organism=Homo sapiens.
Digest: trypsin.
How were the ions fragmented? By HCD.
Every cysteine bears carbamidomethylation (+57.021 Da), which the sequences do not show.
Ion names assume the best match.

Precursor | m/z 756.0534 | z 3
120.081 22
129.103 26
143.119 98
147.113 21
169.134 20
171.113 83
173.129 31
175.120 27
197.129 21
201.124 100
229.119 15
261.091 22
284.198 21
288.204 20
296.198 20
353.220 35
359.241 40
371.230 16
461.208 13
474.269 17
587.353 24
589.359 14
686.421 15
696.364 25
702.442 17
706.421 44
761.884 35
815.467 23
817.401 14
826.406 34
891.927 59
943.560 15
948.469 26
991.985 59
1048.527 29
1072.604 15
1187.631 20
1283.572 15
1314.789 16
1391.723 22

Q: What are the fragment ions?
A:
ion	m/z
y1 +R	175.120
y2 +L	288.204
y3 +A	359.241
y4 +D	474.269
y5 +I	587.353
y6 +V	686.421
y7 +E	815.467
y8 +K	943.560
y9 +E	1072.604
y10 +D	1187.631
y12 +GF	1391.723
y12++	696.364
y13++ +M	761.884
y14++ +E	826.406
y15++ +M	891.927
y16++ +L	948.469
y17++ +S	991.985
y18++ +I	1048.527
b2 +AV	171.113
b3 +I	284.198
b4 +S	371.230
y14-H2O++	817.401
b4-H2O	353.220
a2	143.119
int(IS-CO)	173.129
int(IS)	201.124
int(EV)	229.119
int(ME)	261.091
int(SLME)	461.208
imm(F)	120.081

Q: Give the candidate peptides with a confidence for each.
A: AVISLMEMGFDEKEVIDALR
Match confidence: firm
Next best: none in contention

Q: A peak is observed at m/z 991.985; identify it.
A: m/z 991.985 = y17++; the last 17 residues (SLMEMGFDEKEVIDALR), charge 2+.

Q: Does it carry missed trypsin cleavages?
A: 1, located after K13.

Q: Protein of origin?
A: Ubiquitin-associated domain-containing protein 1 (UBAC1, Q9BSL1), residues 293 to 312.